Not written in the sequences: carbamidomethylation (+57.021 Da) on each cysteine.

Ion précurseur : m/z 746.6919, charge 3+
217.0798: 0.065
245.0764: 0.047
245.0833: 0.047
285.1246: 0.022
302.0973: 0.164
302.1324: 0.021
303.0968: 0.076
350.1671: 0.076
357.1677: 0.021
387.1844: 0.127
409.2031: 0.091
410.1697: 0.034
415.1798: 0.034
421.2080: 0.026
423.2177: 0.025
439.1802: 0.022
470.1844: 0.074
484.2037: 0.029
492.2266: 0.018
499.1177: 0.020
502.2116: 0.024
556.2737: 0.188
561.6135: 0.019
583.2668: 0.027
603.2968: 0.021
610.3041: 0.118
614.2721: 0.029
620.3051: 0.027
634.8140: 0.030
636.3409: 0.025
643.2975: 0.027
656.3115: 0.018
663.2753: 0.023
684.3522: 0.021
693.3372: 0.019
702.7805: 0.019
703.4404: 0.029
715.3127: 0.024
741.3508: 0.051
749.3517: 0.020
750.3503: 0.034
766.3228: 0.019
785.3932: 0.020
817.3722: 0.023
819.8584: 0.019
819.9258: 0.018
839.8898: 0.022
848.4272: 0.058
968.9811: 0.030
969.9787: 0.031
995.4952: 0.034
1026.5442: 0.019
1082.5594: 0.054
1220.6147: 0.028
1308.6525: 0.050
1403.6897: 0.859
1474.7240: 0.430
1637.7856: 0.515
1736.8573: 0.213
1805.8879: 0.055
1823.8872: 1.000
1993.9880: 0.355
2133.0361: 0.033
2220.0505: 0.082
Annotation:
217.0798	a2+
245.0764	b2+
302.0973	b3+
350.1671	int. SVY
387.1844	a4+
409.2031	y3+
410.1697	int. FFD
415.1798	b4+
421.2080	int. SVYA
484.2037	b5-H2O+
502.2116	b5+
556.2737	y4+
583.2668	b6-H2O+
610.3041	y10++
693.3372	y12-H2O++
817.3722	b8-H2O+
968.9811	y17++
1403.6897	y12+
1474.7240	y13+
1637.7856	y14+
1736.8573	y15+
1805.8879	y16-H2O+
1823.8872	y16+
1993.9880	y18+
Plausible peptides:
1. DEGISVYAPSHGLQEVFFDK: high, 99%
Modifications: none; Molecular formula: C102H148N24O33; Monoisotopic mass: 2237.0641 Da; Mass error: -4.6 ppm; Protein match: Vitellogenin-1-like (LOC116055247, A0A8D0DBR7); Protein positions: 1514-1533; Order not shown by the fragments: D1-E2, P9-S10, H11-V16, F18-K20

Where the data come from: Proteolysis was carried out with trypsin. Mass spectrometer used: timsTOF Pro.